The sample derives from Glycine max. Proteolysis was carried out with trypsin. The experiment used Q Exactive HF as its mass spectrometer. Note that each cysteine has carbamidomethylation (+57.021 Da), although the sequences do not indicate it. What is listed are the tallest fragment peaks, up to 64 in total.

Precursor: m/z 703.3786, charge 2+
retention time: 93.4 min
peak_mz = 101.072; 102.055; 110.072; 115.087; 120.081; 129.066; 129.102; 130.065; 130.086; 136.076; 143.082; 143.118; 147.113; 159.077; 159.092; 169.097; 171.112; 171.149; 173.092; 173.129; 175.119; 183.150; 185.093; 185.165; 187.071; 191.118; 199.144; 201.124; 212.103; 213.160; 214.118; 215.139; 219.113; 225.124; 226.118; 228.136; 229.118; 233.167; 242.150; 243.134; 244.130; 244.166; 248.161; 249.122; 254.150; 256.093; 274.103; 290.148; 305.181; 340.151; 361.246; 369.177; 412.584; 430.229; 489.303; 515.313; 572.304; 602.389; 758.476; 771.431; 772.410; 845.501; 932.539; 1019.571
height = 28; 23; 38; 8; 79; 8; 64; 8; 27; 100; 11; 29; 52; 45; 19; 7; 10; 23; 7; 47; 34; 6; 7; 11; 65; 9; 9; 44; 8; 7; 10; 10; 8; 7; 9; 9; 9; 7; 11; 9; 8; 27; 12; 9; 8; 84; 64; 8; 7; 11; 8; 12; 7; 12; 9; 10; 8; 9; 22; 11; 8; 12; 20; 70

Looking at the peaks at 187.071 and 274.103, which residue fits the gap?
The difference is 87.032, which corresponds to serine (S), residue mass 87.032.

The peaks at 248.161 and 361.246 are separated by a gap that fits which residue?
Subtraction gives 113.085, which matches the residue mass of leucine or isoleucine (L/I) (113.084).

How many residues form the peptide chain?
14 residues in total.

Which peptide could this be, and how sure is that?
DASISSSGVLQLTK
ID confidence: 99%

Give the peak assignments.
256.093 is b3-H2O, 1019.571 is y10, 187.071 is b2, 129.102 is y1-H2O, 274.103 is b3, 147.113 is y1, 159.077 is a2, 101.072 is immonium Q, 130.086 is y1-NH3, 758.476 is y7, 932.539 is y9, 248.161 is y2, 369.177 is b4-H2O, 845.501 is y8, 602.389 is y5, 226.118 is SGV-H2O internal, 489.303 is y4, 244.130 is SGV internal, 361.246 is y3

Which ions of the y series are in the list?
y1, y2, y3, y4, y5, y7, y8, y9 and y10.